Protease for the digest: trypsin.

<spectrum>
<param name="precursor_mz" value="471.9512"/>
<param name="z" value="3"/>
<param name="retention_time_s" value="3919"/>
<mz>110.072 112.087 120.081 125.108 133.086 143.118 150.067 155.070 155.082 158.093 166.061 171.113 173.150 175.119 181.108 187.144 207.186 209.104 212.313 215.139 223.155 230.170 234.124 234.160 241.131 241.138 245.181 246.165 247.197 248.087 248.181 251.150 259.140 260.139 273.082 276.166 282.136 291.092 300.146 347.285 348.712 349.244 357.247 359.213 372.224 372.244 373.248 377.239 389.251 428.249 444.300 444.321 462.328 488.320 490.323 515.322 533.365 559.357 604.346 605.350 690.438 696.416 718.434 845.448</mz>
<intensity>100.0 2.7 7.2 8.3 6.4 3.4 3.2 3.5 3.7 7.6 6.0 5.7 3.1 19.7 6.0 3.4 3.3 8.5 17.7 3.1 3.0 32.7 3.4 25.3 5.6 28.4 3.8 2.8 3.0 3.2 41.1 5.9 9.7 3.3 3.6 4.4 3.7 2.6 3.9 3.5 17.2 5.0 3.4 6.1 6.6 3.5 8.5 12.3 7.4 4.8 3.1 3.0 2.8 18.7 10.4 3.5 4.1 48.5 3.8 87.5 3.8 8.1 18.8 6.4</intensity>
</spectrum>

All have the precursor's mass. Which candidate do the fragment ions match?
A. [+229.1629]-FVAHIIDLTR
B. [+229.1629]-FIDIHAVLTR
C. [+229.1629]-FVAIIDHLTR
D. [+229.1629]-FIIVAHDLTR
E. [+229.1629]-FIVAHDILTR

Candidate B, [+229.1629]-FIDIHAVLTR. Matched b and y ions by option: 4 for A, 12 for B, 4 for C, 5 for D and 5 for E.

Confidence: 0.99
Ion assignments: 110.07 -> Imm-H, 605.35 -> b3, 559.36 -> y5, 230.17 -> tag ion, 175.12 -> y1, 718.43 -> b4, 488.32 -> y4, 348.71 -> y6++, 377.24 -> b1, 490.32 -> b2, 259.14 -> y2-NH3, 209.10 -> internal HA, 696.42 -> y6, 158.09 -> y1-NH3, 389.25 -> y3, 120.08 -> Imm-F, 372.22 -> y3-NH3, 181.11 -> internal HA-CO, 251.15 -> internal IH, 171.11 -> internal AV, 349.24 -> a1, 428.25 -> b5++, 276.17 -> y2, 690.44 -> a4, 143.12 -> internal AV-CO, 187.14 -> internal LT-CO, 215.14 -> internal LT, 223.16 -> internal IH-CO, 462.33 -> a2, 112.09 -> Imm-R-NH3